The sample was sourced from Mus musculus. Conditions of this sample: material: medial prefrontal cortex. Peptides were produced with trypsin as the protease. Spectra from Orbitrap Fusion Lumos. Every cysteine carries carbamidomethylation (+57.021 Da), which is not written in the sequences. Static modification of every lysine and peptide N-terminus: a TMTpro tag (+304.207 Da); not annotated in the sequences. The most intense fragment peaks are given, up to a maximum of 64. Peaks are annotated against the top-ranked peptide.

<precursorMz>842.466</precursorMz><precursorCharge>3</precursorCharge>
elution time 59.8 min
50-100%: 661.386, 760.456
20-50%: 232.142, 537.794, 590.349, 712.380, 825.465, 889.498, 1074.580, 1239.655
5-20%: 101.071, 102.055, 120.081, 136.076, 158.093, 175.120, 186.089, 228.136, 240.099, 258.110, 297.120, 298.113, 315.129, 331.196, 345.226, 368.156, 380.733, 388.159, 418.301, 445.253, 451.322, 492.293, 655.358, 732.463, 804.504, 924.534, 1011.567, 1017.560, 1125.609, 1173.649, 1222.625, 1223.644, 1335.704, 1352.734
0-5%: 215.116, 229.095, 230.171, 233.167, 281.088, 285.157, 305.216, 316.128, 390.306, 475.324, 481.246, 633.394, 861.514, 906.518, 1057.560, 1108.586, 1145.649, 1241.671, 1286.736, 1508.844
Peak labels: 175.120 is y_1, 232.142 is y_2, 345.226 is y_3, 492.293 is y_4, 655.358 is y_5, 712.380 is y_6, 825.465 is y_7, 924.534 is y_8, 1011.567 is y_9, 1125.609 is y_10, 1239.655 is y_11, 1352.734 is y_12, 418.301 is b_1, 475.324 is b_2, 590.349 is b_3, 661.386 is b_4, 760.456 is b_5, 889.498 is b_6, 1017.560 is b_7, 1074.580 is b_8, 1173.649 is b_9, 1286.736 is b_10, 158.093 is y_1-17, 215.116 is y_2-17, 1108.586 is y_10-17, 1222.625 is y_11-17, 1335.704 is y_12-17, 1057.560 is b_8-17, 390.306 is a_1, 633.394 is a_4, 732.463 is a_5, 1145.649 is a_9, 186.089 is internal-QG, 228.136 is internal-IN, 229.095 is internal-NN, 240.099 is internal-EQ-18, 258.110 is internal-EQ, 285.157 is internal-QGV, 297.120 is internal-EQG-18, 298.113 is internal-NNS-18, 315.129 is internal-EQG, 316.128 is internal-NNS, 481.246 is internal-LGYF, 101.071 is immonium Q, 102.055 is immonium E, 120.081 is immonium F, 136.076 is immonium Y, 305.216 is tag ion
Plausible peptides:
1. LGDAVEQGVINNSVLGYFIGR, 0.99
Formula: C107[13C]7H182N28[15N]2O34
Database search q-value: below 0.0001
Measured neutral mass: 2524.376 Da
Residues the ladder does not order: none